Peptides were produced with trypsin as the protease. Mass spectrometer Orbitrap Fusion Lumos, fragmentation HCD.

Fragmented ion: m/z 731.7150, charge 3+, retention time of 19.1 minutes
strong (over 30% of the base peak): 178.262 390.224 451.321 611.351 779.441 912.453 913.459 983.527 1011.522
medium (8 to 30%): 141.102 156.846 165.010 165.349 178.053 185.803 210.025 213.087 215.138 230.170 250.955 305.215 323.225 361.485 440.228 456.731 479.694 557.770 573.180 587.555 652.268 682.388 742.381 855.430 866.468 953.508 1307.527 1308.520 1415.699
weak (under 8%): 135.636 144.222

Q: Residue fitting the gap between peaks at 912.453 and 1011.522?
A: Gap 99.069: valine (V), residue mass 99.068.

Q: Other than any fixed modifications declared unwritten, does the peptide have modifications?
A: Affirmative: carbamidomethylation on C17 and a TMTpro tag on K18.

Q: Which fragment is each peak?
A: 779.441 -> y4; 611.351 -> y2; 390.224 -> y4^2+; 913.459 -> b9 iso1; 1011.522 -> b10; 451.321 -> y1; 912.453 -> b9; 983.527 -> a10; 682.388 -> y3; 866.468 -> y5; 456.731 -> b9^2+; 440.228 -> b4; 953.508 -> y6; 855.430 -> b8; 305.215 -> intact tag

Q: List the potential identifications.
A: {"RGPEVTSQGVQTSSPAC[+57.0215]K[+304.2071]": "99%"}

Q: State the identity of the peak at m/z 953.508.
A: The peak at m/z 953.508 belongs to y6, i.e. the last 6 residues (SSPACK), charge 1+.

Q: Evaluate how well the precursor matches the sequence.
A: Compared with the calculated m/z (731.7133), the error amounts to +2.3 ppm.

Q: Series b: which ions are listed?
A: b4, b8, b9 and b10.

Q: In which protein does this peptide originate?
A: Ataxin-2 (Atxn2, O70305), residues 847 to 864.